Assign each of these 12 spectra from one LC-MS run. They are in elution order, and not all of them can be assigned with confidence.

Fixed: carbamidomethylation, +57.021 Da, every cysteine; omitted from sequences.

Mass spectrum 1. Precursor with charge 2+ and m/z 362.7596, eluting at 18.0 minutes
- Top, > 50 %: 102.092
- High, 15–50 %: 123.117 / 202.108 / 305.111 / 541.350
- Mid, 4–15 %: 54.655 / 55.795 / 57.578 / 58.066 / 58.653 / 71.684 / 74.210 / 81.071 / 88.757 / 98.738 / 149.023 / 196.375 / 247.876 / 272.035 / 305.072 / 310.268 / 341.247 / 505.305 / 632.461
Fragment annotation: none made
Putative peptide: not identified

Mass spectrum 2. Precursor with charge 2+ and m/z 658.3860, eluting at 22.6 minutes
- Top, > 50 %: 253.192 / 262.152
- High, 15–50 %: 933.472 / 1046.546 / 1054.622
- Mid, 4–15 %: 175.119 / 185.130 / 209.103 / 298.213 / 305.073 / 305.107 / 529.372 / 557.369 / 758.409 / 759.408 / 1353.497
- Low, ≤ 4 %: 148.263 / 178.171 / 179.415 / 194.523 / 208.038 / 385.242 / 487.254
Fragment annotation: none made
Putative peptide: unidentified

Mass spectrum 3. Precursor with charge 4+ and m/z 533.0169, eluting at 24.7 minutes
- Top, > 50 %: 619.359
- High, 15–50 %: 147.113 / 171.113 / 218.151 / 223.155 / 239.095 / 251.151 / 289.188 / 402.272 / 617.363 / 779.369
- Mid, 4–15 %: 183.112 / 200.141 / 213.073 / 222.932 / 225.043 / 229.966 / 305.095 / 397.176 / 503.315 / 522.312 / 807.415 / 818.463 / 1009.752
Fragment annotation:
| m/z | ion |
|---|---|
| 147.113 | y_1 +K |
| 218.151 | y_2 +A |
| 289.188 | y_3 +A |
| 402.272 | y_4 +L |
| 503.315 | y_5 +T |
| 617.363 | y_6 +N |
| 200.141 | y_2-H2O |
Putative peptide: DDIKDEIHEQSTTNTLAAK, probability 0.90

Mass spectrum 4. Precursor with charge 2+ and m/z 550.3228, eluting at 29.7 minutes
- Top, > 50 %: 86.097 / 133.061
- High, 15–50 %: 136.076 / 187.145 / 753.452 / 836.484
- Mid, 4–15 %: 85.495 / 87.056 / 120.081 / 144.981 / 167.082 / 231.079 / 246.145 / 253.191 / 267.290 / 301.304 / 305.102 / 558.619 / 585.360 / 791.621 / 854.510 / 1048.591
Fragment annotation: none made
Putative peptide: unidentified

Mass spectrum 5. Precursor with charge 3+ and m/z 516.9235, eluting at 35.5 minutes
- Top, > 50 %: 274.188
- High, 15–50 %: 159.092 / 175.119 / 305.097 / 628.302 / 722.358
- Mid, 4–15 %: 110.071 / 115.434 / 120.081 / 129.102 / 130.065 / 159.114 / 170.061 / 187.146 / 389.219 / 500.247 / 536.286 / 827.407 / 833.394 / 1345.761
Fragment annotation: none made
Putative peptide: unassigned

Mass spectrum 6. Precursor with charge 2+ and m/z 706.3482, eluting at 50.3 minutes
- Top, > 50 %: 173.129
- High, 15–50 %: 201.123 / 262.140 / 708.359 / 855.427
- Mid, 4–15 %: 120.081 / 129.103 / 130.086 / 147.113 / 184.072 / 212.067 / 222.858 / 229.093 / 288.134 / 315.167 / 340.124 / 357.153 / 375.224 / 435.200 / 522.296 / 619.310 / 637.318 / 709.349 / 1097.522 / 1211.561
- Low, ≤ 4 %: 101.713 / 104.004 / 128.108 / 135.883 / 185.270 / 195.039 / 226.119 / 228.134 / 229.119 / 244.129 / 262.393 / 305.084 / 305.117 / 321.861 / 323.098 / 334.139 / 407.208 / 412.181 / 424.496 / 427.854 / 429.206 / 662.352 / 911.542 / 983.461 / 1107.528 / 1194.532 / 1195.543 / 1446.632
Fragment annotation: none made
Putative peptide: no peptide assigned

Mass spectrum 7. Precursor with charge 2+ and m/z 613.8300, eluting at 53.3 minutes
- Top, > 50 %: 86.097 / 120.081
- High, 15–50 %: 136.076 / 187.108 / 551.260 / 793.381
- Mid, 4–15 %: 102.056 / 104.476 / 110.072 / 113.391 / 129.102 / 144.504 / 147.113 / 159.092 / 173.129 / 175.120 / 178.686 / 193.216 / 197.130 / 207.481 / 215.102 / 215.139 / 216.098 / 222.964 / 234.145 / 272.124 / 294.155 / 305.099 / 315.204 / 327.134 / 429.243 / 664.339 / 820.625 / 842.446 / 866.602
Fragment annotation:
| m/z | ion |
|---|---|
| 147.113 | y_1 +K |
| 315.204 | y_3 +PA |
| 429.243 | y_4 +N |
| 842.446 | y_7 +NWI |
| 215.102 | b_2 +DV |
| 272.124 | b_3 +G |
| 129.102 | y_1-H2O |
| 187.108 | a_2 |
| 86.097 | immonium L/I |
| 159.092 | immonium W |
Putative peptide: DVGINWINPAK, probability 0.90

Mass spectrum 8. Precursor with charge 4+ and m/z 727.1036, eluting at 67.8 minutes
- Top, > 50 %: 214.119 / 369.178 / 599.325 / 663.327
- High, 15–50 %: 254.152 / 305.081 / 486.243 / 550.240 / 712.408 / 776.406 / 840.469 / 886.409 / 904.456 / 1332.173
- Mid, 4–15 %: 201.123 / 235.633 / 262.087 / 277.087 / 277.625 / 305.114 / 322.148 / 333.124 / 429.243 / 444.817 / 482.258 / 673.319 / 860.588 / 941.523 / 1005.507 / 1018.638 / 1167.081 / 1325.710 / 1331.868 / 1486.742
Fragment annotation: none made
Putative peptide: not identified

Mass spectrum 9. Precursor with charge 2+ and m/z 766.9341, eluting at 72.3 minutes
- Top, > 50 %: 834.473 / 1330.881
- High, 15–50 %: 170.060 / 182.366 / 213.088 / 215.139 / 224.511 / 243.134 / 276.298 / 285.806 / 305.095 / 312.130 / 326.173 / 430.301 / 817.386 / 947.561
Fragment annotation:
| m/z | ion |
|---|---|
| 430.301 | y_4 |
| 834.473 | y_7 +FQE |
| 947.561 | y_8 +L |
| 213.088 | b_2-H2O |
| 326.173 | b_3-H2O |
Putative peptide: ETIEILFQEGLIK, probability 0.90

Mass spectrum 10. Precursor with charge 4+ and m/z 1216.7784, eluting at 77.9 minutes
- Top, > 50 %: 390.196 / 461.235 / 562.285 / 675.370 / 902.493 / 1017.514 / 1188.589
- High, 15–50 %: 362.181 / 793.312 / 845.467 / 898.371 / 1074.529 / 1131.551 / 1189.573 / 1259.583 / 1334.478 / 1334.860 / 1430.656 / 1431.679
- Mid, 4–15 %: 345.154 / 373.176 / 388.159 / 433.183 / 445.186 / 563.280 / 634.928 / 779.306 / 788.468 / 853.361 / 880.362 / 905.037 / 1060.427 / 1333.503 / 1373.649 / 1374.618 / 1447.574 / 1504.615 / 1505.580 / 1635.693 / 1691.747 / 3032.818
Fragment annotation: none made
Putative peptide: none found

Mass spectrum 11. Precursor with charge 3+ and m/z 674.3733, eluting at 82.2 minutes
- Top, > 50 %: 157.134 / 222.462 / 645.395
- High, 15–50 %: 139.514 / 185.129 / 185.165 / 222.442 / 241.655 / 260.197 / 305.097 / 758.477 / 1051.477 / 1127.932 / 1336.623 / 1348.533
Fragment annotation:
| m/z | ion |
|---|---|
| 260.197 | y_2 +LK |
| 645.395 | y_6 |
| 758.477 | y_7 +L |
| 185.129 | b_2 +AI |
| 1051.477 | b_10 |
| 157.134 | a_2 |
Putative peptide: AIEGFGM(ox)TIDVILTNGILK, probability 0.90

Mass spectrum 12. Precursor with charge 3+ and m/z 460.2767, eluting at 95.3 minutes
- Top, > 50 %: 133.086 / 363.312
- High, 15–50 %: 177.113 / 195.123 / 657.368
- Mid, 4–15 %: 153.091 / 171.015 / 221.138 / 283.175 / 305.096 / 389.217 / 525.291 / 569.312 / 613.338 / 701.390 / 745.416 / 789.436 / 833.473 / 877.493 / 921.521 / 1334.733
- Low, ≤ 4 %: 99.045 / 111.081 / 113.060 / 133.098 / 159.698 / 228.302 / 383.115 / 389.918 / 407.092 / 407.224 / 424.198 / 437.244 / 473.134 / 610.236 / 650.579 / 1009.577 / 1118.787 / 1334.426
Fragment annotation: none made
Putative peptide: no confident match

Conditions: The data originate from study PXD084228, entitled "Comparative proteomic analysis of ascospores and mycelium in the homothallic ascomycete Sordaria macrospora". The sample was sourced from Sordaria macrospora. Sample details: genotype: wild type; medium: SWG medium. Cleaved with trypsin. The peptide ions were fragmented by HCD; the mass spectrometer was Q Exactive HF.